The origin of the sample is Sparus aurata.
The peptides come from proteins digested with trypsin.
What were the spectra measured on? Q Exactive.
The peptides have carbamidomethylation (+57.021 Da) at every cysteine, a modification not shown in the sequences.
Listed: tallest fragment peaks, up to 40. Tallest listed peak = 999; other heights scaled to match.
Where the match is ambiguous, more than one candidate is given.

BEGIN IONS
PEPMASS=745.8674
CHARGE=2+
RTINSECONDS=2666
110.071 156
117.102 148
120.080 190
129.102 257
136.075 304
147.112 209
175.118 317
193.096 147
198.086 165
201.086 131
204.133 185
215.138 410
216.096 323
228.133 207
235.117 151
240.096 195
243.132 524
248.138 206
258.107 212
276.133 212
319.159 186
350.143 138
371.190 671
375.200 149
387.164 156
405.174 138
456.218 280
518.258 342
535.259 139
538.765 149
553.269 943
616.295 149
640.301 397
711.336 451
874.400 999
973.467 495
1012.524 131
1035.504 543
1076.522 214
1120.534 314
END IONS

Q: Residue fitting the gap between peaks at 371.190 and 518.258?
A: The peaks are 147.068 apart, matching phenylalanine (F) with residue mass 147.068.

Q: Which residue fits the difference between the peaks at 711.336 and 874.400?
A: The two peaks differ by 163.064; this matches tyrosine (Y), residue mass 163.063.

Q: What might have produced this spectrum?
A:
- IEQFVYASPHDGK, firm, 99%

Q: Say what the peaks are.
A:
- 147.112: y1
- 204.133: y2
- 319.159: y3
- 456.218: y4
- 553.269: y5
- 640.301: y6
- 711.336: y7
- 874.400: y8
- 973.467: y9
- 1120.534: y10
- 243.132: b2
- 371.190: b3
- 518.258: b4
- 1035.504: b9
- 129.102: y1-H2O
- 535.259: y5-H2O
- 215.138: a2
- 235.117: internal PH
- 240.096: internal EQ-H2O
- 248.138: internal QF-CO
- 258.107: internal EQ
- 276.133: internal QF
- 350.143: internal PHD
- 375.200: internal QFV
- 387.164: internal EQF-H2O
- 405.174: internal EQF
- 110.071: imm. H
- 120.080: imm. F
- 136.075: imm. Y

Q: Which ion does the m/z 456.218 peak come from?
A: Assignment for m/z 456.218: y4, i.e. the last 4 residues (HDGK), charge 1+.

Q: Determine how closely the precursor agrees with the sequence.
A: Error in ppm: +0.1 (calculated m/z 745.8673).